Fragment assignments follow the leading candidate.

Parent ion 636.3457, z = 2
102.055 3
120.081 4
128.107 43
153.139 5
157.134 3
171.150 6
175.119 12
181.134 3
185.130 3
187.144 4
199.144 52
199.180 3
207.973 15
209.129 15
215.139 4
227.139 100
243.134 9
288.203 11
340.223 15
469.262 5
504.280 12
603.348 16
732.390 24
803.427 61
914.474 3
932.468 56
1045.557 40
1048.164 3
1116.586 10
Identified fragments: 175.12 is y1 +R, 288.20 is y2 +L, 504.28 is y4 +SE, 603.35 is y5 +V, 732.39 is y6 +E, 803.43 is y7 +A, 932.47 is y8 +E, 1045.56 is y9 +L, 1116.59 is y10 +A, 227.14 is b2 +[Acetyl]-LA, 340.22 is b3 +L, 469.26 is b4 +E, 209.13 is b2-H2O, 128.11 is a1, 199.14 is a2, 157.13 is AL-CO internal, 185.13 is AL internal, 215.14 is LE-CO internal, 243.13 is LE internal, 102.06 is imm. E
ID: [Acetyl]-LALEAEVSELR (fairly confident)
Modifications: acetylation on the N-terminus
Elemental formula: C55H94N14O20
Mass error: -0.0 ppm
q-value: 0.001
Protein match: Myosin-14 (MYH14, Q7Z406)
Protein's organism: Homo sapiens
Neutral mass: 1270.677 Da
Order not fixed by the main ion series: S8-E9

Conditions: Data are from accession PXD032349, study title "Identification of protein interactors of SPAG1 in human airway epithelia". The sample material stems from Homo sapiens. For digestion, trypsin was used. Fragmentation was carried out by HCD, with Q Exactive HF as the instrument.